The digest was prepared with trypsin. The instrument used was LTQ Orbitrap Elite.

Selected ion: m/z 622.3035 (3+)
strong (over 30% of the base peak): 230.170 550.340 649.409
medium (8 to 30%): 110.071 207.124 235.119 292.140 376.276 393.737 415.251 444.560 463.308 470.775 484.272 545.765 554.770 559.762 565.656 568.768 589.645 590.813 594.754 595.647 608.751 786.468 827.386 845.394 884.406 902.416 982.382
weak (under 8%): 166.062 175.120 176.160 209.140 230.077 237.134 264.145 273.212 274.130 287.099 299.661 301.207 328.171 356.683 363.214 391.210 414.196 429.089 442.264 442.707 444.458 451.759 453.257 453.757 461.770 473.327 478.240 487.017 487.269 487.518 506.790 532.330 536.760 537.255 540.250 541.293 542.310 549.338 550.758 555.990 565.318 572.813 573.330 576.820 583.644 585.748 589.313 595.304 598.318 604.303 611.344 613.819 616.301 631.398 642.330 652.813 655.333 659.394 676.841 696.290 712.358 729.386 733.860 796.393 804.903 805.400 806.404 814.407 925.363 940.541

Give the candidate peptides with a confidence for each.
[TMT6plex]-ANS[Phospho]GGGGDGPHVSSK[TMT6plex]
Estimated probability: 0.99

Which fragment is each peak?
m/z 550.34: y(3)+
m/z 649.41: y(4)+
m/z 230.17: whole tag
m/z 589.65: p-H3PO4+++
m/z 884.41: b(9)-H3PO4+
m/z 827.39: b(8)-H3PO4+
m/z 463.31: y(2)+
m/z 110.07: imm. H
m/z 559.76: b(11)-H3PO4++
m/z 470.78: y(7)++
m/z 786.47: y(5)+
m/z 376.28: y(1)+
m/z 484.27: b(3)-H3PO4+
m/z 982.38: b(9)+
m/z 292.14: internal GPH
m/z 393.74: y(5)++
m/z 608.75: b(11)++
m/z 207.12: internal PH-CO
m/z 235.12: internal PH
m/z 415.25: b(2)+
m/z 925.36: b(8)+
m/z 301.21: b(1)+
m/z 442.26: y(6)++
m/z 273.21: a(1)+
m/z 391.21: internal GPHV
m/z 712.36: b(7)-H3PO4+
m/z 598.32: b(5)-H3PO4+
m/z 676.84: y(13)-H3PO4++
m/z 642.33: y(12)++
m/z 733.86: y(14)-H3PO4++
m/z 655.33: b(6)-H3PO4+
m/z 237.13: internal HV
m/z 541.29: b(4)-H3PO4+
m/z 230.08: internal GGD
m/z 940.54: y(7)+
m/z 652.81: b(13)-H3PO4++
m/z 287.10: internal GGGD
m/z 631.40: y(4)-H2O+
m/z 532.33: y(3)-H2O+
m/z 613.82: y(11)++
m/z 209.14: internal HV-CO
m/z 696.29: b(5)+
m/z 616.30: p-H2O+++
m/z 461.77: y(7)-H2O++

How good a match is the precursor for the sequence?
The mass error is +0.3 ppm, as the calculated m/z is 622.3033.

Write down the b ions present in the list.
b1, b2, b5, b8, b9 and b11.

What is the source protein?
RNA-binding protein 33 (Rbm33, D3ZTA8), residues 1022 to 1036 (shared; other genes: 1).